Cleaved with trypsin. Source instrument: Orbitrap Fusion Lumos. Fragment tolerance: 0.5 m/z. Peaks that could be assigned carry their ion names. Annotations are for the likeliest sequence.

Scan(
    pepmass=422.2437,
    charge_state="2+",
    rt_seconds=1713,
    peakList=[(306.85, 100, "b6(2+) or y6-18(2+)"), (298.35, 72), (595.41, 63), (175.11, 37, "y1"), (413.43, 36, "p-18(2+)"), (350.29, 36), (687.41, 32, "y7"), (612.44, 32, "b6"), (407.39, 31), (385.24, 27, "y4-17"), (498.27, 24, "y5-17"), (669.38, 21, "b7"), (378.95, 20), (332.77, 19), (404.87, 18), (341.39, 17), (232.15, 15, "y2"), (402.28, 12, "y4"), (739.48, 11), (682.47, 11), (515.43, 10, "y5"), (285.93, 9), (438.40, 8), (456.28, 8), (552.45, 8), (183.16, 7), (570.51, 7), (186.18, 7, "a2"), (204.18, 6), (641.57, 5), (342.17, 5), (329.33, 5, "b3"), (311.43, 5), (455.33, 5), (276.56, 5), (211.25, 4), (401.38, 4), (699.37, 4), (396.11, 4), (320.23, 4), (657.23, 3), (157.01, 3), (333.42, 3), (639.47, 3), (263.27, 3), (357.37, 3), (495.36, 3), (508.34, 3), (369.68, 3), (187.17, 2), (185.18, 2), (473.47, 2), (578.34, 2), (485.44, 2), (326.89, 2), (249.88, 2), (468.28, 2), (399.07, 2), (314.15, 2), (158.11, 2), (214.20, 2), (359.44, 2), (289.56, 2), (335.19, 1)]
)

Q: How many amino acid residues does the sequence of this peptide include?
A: The peptide is 8 residues long.

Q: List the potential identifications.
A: RGDLLGGR [fairly high]; else SGSPIARR [very low]
The evidence is split between these peptides.